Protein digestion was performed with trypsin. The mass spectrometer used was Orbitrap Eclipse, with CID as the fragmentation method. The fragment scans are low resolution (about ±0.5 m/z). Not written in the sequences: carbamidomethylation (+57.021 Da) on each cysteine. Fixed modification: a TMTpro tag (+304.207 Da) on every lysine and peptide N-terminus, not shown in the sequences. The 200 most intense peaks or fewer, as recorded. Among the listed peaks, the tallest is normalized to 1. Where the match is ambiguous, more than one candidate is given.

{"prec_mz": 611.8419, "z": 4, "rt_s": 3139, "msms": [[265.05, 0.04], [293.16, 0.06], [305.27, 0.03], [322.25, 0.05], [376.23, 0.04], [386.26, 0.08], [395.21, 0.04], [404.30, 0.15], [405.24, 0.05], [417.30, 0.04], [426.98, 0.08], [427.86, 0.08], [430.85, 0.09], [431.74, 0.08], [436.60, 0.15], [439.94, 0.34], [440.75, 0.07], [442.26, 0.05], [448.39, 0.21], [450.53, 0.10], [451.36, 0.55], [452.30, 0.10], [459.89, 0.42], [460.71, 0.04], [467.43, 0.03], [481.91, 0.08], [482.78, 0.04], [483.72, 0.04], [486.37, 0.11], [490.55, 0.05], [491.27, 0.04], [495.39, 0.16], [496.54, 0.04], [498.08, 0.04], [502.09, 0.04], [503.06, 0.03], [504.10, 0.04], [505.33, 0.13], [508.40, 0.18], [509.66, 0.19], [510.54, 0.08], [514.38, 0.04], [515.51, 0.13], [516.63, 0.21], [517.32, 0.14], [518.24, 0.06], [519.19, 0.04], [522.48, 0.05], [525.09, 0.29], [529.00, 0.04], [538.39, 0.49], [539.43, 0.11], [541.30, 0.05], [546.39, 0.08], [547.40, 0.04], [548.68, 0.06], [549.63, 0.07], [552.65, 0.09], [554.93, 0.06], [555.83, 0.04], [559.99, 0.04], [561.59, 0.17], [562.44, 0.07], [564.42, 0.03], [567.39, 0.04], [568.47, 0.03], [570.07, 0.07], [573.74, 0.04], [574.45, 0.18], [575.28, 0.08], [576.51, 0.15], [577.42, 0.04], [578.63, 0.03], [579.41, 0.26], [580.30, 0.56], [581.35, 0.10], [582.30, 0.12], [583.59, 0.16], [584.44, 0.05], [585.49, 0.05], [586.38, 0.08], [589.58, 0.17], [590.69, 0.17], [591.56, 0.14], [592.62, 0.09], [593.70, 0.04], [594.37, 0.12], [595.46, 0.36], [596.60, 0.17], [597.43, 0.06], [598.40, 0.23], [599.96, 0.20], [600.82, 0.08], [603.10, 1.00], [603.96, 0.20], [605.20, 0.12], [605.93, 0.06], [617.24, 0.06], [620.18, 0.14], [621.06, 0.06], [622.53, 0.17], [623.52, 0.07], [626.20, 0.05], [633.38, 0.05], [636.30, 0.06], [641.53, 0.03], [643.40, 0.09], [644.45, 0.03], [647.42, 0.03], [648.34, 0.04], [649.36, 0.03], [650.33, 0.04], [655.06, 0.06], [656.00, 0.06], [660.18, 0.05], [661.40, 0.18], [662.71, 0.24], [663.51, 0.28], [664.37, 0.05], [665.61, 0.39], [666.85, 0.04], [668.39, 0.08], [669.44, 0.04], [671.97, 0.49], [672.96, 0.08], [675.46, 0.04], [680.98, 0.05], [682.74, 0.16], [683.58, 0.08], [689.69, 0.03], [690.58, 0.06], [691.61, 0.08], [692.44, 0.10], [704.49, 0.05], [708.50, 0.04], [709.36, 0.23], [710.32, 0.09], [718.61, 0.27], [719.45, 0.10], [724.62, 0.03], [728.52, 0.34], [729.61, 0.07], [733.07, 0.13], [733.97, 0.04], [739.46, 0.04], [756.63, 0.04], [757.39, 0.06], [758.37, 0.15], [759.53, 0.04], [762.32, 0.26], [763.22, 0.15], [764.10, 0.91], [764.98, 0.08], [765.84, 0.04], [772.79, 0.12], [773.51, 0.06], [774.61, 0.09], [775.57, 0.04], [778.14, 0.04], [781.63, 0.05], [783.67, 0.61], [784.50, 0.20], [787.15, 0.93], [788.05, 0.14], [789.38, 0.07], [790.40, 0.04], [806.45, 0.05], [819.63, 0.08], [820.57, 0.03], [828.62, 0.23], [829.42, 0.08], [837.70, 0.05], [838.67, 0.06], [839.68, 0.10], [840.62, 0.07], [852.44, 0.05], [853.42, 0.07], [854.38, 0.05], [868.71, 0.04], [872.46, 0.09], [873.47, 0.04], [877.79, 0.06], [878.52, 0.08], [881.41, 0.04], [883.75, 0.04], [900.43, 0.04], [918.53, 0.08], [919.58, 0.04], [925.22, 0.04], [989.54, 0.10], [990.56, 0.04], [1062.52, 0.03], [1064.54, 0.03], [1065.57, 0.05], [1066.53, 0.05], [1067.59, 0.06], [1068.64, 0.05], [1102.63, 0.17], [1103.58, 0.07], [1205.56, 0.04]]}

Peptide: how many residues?
16 residues long.

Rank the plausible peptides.
VLGSQEALHPVHYEEK
Conf.: near certain
Also possible: none

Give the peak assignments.
451.36 [y1] | 580.30 [y2] | 709.36 [y3] | 872.46 [y4] | 1205.56 [y7] | 671.97 [y8^2+] | 728.52 [y9^2+] | 764.10 [y10^2+] | 828.62 [y11^2+] | 595.46 [y12^3+] | 404.30 [b1] | 517.32 [b2] | 574.45 [b3] | 661.40 [b4] | 789.38 [b5] | 918.53 [b6] | 459.89 [b6^2+] | 989.54 [b7] | 1102.63 [b8] | 718.61 [b11^2+] | 787.15 [b12^2+] | 665.61 [b15^3+] | 643.40 [b4-H2O or y14^3+] | 405.24 [b1 isotope] | 452.30 [y1 isotope] | 518.24 [b2 isotope] | 575.28 [b3 isotope] | 581.35 [y2 isotope] | 710.32 [y3 isotope] | 790.40 [b5 isotope] | 873.47 [y4 isotope] | 919.58 [b6 isotope] | 990.56 [b7 isotope] | 1103.58 [b8 isotope]

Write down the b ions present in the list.
b1, b2, b3, b4, b5, b6, b7, b8, b11, b12 and b15.

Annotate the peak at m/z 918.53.
The ion b6 accounts for m/z 918.53: the first 6 residues (VLGSQE), charge 1+.

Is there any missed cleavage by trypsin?
No missed cleavages.